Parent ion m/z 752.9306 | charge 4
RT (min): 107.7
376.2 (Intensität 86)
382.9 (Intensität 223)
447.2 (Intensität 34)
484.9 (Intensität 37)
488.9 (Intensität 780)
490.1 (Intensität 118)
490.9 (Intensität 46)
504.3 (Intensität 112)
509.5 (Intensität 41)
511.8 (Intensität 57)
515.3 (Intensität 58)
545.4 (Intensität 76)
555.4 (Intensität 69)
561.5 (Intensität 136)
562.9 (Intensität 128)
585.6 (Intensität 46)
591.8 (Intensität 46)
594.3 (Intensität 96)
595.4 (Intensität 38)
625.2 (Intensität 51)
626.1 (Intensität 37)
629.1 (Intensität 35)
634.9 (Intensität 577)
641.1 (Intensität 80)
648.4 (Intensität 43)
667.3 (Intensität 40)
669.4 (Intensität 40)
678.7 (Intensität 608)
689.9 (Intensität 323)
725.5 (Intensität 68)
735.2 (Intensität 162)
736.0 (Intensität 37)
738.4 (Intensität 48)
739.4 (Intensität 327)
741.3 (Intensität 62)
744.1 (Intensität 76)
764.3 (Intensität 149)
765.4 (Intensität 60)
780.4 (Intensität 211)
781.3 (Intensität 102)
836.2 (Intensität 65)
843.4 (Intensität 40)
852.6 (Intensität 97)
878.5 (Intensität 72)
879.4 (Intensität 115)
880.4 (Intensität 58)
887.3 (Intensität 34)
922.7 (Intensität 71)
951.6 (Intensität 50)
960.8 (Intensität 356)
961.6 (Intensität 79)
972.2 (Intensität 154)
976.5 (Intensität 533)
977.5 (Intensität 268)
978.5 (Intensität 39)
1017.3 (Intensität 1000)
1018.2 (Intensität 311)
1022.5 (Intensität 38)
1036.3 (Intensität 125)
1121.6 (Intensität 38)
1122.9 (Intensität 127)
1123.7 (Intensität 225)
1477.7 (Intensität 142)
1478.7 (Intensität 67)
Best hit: [TMT6plex]-QE[Methyl]ILAALEK[TMT6plex]GC[Carbamidomethyl]SFLPDPYQK[TMT6plex] [50%]; [TMT6plex]-QEILAALE[Methyl]K[TMT6plex]GC[Carbamidomethyl]SFLPDPYQK[TMT6plex] [30%]
Localization is not certain.
Source protein: Prosaposin (PSAP, P07602)
Taxon: Homo sapiens
Neutral mass: 3007.693 Da
Fragment annotation under the best match:
- 1017.3: b14 2+
- 488.9: y6 2+
- 976.5: y6
- 960.8: b13 2+
- 977.5: y6 isotope
- 382.9: y4 2+
- 780.4: b5-H2O
- 735.2: b9 2+
- 764.3: y4
- 1122.9: b16 2+
- 879.4: y5
- 504.3: y2
- 781.3: b5-H2O isotope
- 376.2: y1
- 545.4: y7 2+
- 765.4: y4 isotope
- 880.4: y5 isotope
- 951.6: b13-H2O 2+
- 843.4: b11 2+
- 667.3: y3
- 887.3: b12 2+

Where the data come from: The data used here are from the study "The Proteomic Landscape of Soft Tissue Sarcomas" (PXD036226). Taxonomy: Homo sapiens. Experimental condition: material: formalin-fixed paraffin-embedded tumour tissue; clinical group: soft tissue sarcoma; mixed: 10 sarcoma patient samples plus pooled reference; fraction: high-pH fraction 04. The protease used was trypsin. Instrument: Orbitrap Fusion Lumos, CID. Fragment masses are of low resolution, good to about 0.5 m/z.